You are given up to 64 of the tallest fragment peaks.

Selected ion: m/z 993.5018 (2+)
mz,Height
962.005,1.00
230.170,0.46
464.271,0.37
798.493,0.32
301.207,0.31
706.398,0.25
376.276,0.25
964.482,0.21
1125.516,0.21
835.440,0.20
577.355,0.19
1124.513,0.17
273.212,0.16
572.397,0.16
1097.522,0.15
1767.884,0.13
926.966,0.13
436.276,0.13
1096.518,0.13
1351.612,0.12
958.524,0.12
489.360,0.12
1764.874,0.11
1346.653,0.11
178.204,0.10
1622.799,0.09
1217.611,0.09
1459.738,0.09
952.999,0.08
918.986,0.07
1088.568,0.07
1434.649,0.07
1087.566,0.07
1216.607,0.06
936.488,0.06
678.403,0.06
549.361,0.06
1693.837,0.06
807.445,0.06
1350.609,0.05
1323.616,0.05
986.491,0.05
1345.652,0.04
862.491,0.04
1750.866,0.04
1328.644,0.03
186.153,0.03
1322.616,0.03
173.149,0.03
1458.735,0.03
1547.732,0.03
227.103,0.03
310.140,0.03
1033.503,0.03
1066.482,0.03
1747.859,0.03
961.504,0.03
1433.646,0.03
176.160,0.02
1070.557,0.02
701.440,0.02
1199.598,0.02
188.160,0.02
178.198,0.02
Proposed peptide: [TMT6plex]-AYLEEEC[Carbamidomethyl]PEM[Oxidation]LK[TMT6plex]
Estimated confidence: confident
Elemental formula: C81[13C]8H142N16[15N]2O28S2
Matched intensity: 64%
Protein match: Zinc-alpha-2-glycoprotein (Azgp1, Q64726)
Protein positions: 175-186
Protein's organism: Mus musculus
Neutral mass: 1984.989 Da
Residues the ladder does not order: P8-E9
Peak assignments: {"intact tag": 230.170, "a1": 273.212, "b1": 301.207, "y1": 376.276, "a2": 436.276, "b2": 464.271, "y2": 489.360, "a3": 549.361, "y3-CH4SO": 572.397, "b3": 577.355, "a4": 678.403, "y4-CH4SO": 701.440, "b4": 706.398, "y5-CH4SO": 798.493, "a5": 807.445, "b5": 835.440, "y5": 862.491, "a6": 936.488, "y6-CH4SO": 958.524, "parent-CH4SO++": 961.504, "b6": 964.482, "y7-CH4SO": 1087.566, "y7-CH4SO isotope": 1088.568, "a7": 1096.518, "a7 isotope": 1097.522, "b7": 1124.513, "b7 isotope": 1125.516, "y8-CH4SO": 1216.607, "y8-CH4SO isotope": 1217.611, "a9": 1322.616, "a9 isotope": 1323.616, "y9-CH4SO": 1345.652, "b9": 1350.609, "b10-CH4SO": 1433.646, "y10-CH4SO": 1458.735}

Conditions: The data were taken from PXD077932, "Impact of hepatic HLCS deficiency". Sample source (organism): Mus musculus. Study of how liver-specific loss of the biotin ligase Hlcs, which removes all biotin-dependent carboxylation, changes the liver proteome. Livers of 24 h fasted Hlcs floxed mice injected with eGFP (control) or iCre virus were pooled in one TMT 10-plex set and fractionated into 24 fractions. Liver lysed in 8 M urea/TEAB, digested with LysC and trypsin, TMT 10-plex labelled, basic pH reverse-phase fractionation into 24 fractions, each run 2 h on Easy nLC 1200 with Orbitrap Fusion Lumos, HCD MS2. Experimental condition: run type: fraction series; material: liver; genotype: Hlcs floxed; time: 24 h fasted; tmt mix: eGFP-injected control and iCre-injected Hlcs liver knockout; fraction: 19. Cleaved with trypsin. The instrument in this experiment was Orbitrap Fusion Lumos; ions were fragmented by HCD.